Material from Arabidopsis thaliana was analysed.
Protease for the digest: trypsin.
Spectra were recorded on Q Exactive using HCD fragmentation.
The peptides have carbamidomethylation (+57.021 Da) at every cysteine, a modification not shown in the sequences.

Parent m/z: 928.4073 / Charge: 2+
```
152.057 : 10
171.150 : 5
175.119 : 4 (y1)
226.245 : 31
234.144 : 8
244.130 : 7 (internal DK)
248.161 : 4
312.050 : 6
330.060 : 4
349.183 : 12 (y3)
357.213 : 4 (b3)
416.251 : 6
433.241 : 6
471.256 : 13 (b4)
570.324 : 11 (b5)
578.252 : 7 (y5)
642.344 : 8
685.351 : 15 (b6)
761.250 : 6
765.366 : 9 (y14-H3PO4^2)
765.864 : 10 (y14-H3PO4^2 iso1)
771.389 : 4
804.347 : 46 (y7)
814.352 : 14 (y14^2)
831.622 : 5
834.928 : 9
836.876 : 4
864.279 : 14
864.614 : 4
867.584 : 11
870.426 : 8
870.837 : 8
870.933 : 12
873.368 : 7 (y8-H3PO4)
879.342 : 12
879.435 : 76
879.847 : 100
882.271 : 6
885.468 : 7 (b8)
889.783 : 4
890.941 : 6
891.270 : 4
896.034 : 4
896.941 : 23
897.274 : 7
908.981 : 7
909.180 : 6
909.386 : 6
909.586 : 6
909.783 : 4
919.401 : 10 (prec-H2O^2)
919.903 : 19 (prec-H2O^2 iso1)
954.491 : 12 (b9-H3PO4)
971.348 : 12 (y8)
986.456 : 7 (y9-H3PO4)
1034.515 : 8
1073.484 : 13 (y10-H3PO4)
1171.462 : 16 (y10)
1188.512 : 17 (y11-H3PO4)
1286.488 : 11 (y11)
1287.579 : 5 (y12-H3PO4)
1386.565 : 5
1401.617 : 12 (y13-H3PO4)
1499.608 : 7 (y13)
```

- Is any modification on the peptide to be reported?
  Yes, the peptide is modified: phosphorylation on S9.

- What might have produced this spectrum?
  {"IDKNVDSLS[+79.9663]PENDSSR": 0.99}

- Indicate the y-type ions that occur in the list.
  y1, y3, y5, y7, y8, y10, y11, y13 and y14.

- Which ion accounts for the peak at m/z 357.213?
  m/z: 357.213 | Ion: b3 | Description: the first 3 residues (IDK), charge 1+

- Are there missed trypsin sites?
  Yes: after K3 (1 in all).